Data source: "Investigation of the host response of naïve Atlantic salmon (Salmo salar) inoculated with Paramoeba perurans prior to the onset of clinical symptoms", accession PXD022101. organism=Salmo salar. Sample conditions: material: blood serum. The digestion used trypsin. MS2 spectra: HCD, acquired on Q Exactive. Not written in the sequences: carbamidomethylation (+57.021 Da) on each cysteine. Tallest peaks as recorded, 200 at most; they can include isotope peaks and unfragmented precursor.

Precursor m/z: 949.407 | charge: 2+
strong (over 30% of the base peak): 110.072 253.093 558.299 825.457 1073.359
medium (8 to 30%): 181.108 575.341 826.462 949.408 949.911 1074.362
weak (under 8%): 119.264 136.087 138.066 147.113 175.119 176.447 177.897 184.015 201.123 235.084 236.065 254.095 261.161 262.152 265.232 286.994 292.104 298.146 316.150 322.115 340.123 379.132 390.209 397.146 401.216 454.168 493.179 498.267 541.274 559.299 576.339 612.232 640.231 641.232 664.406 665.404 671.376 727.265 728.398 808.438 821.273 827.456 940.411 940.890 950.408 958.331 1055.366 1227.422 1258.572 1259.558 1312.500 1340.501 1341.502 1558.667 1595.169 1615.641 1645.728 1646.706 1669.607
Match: HDSGGGESCADPGIPAGASR (secure)
Modified residues: only the fixed ones
Monoisotopic mass: 1896.8021 Da
Share of listed intensity explained: 81%
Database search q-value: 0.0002
Precursor neutral mass: 1896.799 Da
Marked peaks: y1 (175.119), y2 (262.152), y4 (390.209), y6 (558.299), y7 (671.376), y8 (728.398), y9 (825.457), y13 (1258.572), y18 (1645.728), b2 (253.093), b3 (340.123), b4 (397.146), b5 (454.168), b7 (640.231), b8 (727.265), b10 (958.331), b11 (1073.359), b13 (1227.422), y6-NH3 (541.274), y9-NH3 (808.438), b2-H2O (235.084), b3-H2O (322.115), b4-H2O (379.132), b6-H2O (493.179), a7 (612.232), prec-H2O++ (940.411), prec-NH3++ (940.890), prec++ (949.408), imm(H) (110.072), b2 13C (254.095), y6 13C (559.299), b7 13C (641.232), y9 13C (826.462), prec++ 13C (949.911), prec++ 13C2 (950.408), b11 13C (1074.362)